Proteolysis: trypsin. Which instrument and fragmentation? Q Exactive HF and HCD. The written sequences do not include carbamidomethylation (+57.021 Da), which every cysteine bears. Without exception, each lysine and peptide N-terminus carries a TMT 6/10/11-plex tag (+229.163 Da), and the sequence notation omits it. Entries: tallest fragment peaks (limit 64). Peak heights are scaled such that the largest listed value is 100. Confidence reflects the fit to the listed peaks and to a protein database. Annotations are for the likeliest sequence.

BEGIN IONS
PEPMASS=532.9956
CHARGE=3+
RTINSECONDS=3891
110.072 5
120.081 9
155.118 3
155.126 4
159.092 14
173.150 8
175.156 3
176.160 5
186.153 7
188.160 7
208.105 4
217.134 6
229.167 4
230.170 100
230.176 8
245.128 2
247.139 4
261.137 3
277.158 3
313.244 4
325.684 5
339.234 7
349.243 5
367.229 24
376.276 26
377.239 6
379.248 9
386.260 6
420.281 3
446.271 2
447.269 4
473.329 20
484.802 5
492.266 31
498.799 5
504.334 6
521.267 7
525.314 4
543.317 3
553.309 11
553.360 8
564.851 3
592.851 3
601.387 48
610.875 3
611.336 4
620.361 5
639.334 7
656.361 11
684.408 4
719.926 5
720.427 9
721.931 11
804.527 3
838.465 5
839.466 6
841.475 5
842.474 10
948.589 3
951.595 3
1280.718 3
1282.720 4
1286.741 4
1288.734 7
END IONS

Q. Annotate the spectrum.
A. 120.081 = imm(F), 230.170 = whole tag, 349.243 = a1, 376.276 = y1, 377.239 = b1, 492.266 = b2, 498.799 = b4^2+, 504.334 = y2, 553.360 = y5^2+, 601.387 = y3, 610.875 = y6^2+, 611.336 = a3, 620.361 = internal DFK, 639.334 = b3

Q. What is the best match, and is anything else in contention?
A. FDFKPQK, probability 0.99

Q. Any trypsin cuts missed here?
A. No.

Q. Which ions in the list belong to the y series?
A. y1, y2, y3, y5 and y6.

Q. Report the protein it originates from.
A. Lipopolysaccharide-responsive and beige-like anchor protein (LRBA, P50851), residues 292 to 298.

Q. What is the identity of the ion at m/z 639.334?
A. Identity of m/z 639.334: b3 - the first 3 residues (FDF), charge 1+.